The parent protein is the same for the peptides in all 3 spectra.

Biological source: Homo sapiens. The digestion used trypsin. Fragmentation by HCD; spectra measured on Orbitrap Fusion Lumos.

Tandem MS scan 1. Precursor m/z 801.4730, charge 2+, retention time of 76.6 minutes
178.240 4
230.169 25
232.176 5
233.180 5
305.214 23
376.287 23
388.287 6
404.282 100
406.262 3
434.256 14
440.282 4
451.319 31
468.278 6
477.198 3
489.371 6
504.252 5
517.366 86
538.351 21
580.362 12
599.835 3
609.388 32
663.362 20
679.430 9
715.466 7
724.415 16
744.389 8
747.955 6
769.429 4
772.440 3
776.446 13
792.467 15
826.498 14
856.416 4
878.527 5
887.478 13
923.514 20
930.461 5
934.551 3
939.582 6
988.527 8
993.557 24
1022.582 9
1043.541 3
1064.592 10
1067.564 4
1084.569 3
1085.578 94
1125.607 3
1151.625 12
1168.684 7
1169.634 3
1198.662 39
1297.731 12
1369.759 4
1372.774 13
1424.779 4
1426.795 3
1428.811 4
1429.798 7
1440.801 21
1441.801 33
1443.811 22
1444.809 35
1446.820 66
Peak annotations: 451.32 is y1; 538.35 is y2; 609.39 is y3; 724.42 is y4; 887.48 is y5; 988.53 is y6; 1085.58 is y7; 1198.66 is y8; 599.84 is y8(2+); 404.28 is b1; 517.37 is b2; 715.47 is b4; 878.53 is b5; 993.56 is b6; 1064.59 is b7; 1151.63 is b8; 1067.56 is y7-H2O; 376.29 is a1; 489.37 is a2; 792.47 is parent-H2O(2+); 477.20 is internal PTYD; 305.21 is tag ion
Proposed sequence: [TMTpro]-VLPTYDASK[TMTpro]
Estimated confidence: high, 99%

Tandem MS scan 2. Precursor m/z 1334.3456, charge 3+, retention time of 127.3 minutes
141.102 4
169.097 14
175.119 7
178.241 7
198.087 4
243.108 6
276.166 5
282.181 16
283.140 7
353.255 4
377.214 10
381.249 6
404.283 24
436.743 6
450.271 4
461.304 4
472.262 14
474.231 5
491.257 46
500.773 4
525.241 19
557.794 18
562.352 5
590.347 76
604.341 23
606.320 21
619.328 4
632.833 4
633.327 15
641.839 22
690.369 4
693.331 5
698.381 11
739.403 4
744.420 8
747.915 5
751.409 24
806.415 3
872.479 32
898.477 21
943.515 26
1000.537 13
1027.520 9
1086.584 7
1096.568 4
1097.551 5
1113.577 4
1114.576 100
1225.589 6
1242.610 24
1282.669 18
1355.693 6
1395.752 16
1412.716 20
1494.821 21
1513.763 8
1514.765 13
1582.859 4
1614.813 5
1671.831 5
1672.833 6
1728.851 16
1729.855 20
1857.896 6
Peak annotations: 175.12 is y1; 276.17 is y2; 377.21 is y3; 491.26 is y4; 604.34 is y5; 751.41 is y6; 898.48 is y7; 1027.52 is y8; 1242.61 is y10; 1355.69 is y11; 1412.72 is y12; 1513.76 is y13; 1614.81 is y14; 1671.83 is y15; 1728.85 is y16; 1857.90 is y17; 404.28 is b1; 461.30 is b2; 590.35 is b3; 744.42 is b5; 872.48 is b6; 943.52 is b7; 1000.54 is b8; 1114.58 is b9; 1282.67 is b11; 1395.75 is b12; 1494.82 is b13; 474.23 is y4-NH3; 1225.59 is y10-NH3; 1096.57 is b9-H2O; 1097.55 is b9-NH3; 562.35 is a3; 1086.58 is a9; 141.10 is internal PA-CO; 169.10 is internal PA; 243.11 is internal AGN; 282.18 is internal PAL; 283.14 is internal PGQ; 381.25 is internal PALV; 525.24 is internal PGQAGN; 1514.77 is y13 13C; 1672.83 is y15 13C; 1729.86 is y16 13C
Proposed sequence: [TMTpro]-VGEPGQAGNPALVSAYGTGLEGGTTGIQSEFFINTTR
Estimated confidence: high, 99%

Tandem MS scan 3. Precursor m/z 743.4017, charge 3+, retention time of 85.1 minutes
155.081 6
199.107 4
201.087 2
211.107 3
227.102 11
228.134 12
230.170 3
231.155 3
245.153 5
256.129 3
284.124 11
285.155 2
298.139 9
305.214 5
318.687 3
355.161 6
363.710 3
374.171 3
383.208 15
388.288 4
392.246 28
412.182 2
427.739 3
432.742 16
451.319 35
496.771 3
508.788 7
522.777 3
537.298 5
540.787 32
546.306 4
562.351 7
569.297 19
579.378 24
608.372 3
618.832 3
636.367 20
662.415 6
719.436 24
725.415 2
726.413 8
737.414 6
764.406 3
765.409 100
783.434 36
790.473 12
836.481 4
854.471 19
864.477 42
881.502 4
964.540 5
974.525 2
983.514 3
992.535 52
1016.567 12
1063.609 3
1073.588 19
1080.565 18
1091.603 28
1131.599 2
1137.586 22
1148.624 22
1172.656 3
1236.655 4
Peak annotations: 451.32 is y1; 579.38 is y2; 726.41 is y3; 363.71 is y3(2+); 783.43 is y4; 854.47 is y5; 427.74 is y5(2+); 983.51 is y6; 1080.57 is y7; 540.79 is y7(2+); 1137.59 is y8; 569.30 is y8(2+); 1236.66 is y9; 618.83 is y9(2+); 392.25 is b1; 636.37 is b3; 765.41 is b4; 864.48 is b5; 992.54 is b6; 1091.60 is b7; 1148.62 is b8; 562.35 is y2-NH3; 662.42 is y3-CH4SO; 719.44 is y4-CH4SO; 790.47 is y5-CH4SO; 1016.57 is y7-CH4SO; 508.79 is y7-CH4SO(2+); 537.30 is y8-CH4SO(2+); 1172.66 is y9-CH4SO; 974.53 is b6-H2O; 1073.59 is b7-H2O; 1131.60 is b8-NH3; 608.37 is a3; 737.41 is a4; 836.48 is a5; 964.54 is a6; 1063.61 is a7; 155.08 is internal GP; 199.11 is internal PE-CO; 201.09 is internal EA; 227.10 is internal PE; 228.13 is internal VQ; 284.12 is internal GPE; 285.16 is internal QVG; 298.14 is internal PEA; 355.16 is internal GPEA; 374.17 is internal PFE; 305.21 is tag ion
Proposed sequence: [TMTpro]-SPFEVQVGPEAGM[Oxidation]QK[TMTpro]
Estimated confidence: high, 99%

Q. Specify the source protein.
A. Filamin-B (FLNB, O75369).